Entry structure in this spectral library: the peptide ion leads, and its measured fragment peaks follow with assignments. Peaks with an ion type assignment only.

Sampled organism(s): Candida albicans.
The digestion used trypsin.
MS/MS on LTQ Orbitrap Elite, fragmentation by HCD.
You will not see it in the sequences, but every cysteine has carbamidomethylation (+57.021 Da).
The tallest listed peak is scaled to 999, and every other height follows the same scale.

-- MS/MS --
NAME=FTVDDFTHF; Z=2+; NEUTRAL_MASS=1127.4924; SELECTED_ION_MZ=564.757
110.072 : 359 Imm-H
120.082 : 999 Imm-F
148.077 : 17 y1-18
173.130 : 129 int(TV-28)
183.114 : 36 int(TV-18)
201.125 : 55 int(TV)
221.130 : 272 a2
231.114 : 123 b2-18
239.115 : 72 int(TH)
249.125 : 102 b2
285.137 : 51 y2-18
303.147 : 276 y2
330.132 : 20 int(VDD)
330.182 : 19 b3-18
404.196 : 76 y3
551.263 : 39 y4
666.287 : 39 y5
781.322 : 97 y6
880.388 : 80 y7
981.433 : 38 y8
Confidence: 0.99

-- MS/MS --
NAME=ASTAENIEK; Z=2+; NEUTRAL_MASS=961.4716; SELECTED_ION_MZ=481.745
102.056 : 141 Imm-E
129.103 : 661 y1-18
130.087 : 363 y1-17
131.083 : 585 a2
147.114 : 563 y1
159.077 : 329 b2
242.115 : 274 b3-18
258.146 : 273 y2-18
276.157 : 363 y2
315.131 : 271 int(AEN)
389.241 : 159 y3
393.704 : 148 y7-18^2+
428.217 : 505 int(AENI)
503.284 : 341 y4
614.311 : 134 y5-18
632.330 : 661 y5
703.365 : 999 y6
804.412 : 530 y7
891.442 : 149 y8
Confidence: 0.99